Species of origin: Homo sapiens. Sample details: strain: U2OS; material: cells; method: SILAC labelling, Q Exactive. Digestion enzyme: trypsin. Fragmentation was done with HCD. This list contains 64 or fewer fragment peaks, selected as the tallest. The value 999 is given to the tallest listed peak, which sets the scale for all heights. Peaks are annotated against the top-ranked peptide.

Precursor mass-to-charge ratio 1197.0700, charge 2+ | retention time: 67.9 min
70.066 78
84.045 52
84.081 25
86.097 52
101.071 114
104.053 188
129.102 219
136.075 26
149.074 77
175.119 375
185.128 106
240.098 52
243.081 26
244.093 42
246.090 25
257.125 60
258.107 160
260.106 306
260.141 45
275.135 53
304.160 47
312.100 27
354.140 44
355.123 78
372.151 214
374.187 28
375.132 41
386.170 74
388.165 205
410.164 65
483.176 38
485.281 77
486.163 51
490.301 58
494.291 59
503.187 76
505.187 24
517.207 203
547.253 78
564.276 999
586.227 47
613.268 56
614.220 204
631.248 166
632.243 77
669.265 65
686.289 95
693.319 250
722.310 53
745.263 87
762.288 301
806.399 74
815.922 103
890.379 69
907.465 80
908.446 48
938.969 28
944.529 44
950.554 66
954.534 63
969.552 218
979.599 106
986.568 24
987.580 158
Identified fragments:
175.119: y1 +R
304.160: y2 +E
564.276: y4 +PY
693.319: y5 +E
806.399: y6 +L
815.922: y13²⁺
260.106: b2 +MQ
388.165: b3 +Q
517.207: b4 +E
631.248: b5 +N
762.288: b6 +M
890.379: b7 +K
547.253: y4-NH3
243.081: b2-NH3
614.220: b5-NH3
745.263: b6-NH3
240.098: internal QE-H2O
244.093: internal EN
246.090: internal NM
257.125: internal QQ
258.107: internal QE
260.141: internal MK
354.140: internal QEN-H2O
372.151: internal QEN
374.187: internal NMK
375.132: internal ENM
503.187: internal QENM
70.066: immonium P
84.045: immonium E-H2O
84.081: immonium K-NH3
86.097: immonium L/I
101.071: immonium Q
104.053: immonium M
136.075: immonium Y
Top candidate: MQQENMKPQEQLTLEPYER via the M+1 peak
Estimated probability: 0.90
Elemental formula: C101H162N28O35S2
Explained intensity: 68%
Cleavages seen: 11 of 18
Protein's organism: Homo sapiens
Observed mass: 2392.125 Da (M+1 peak)
Stretches of unproven order: M1-Q2, P8-T13, P16-Y17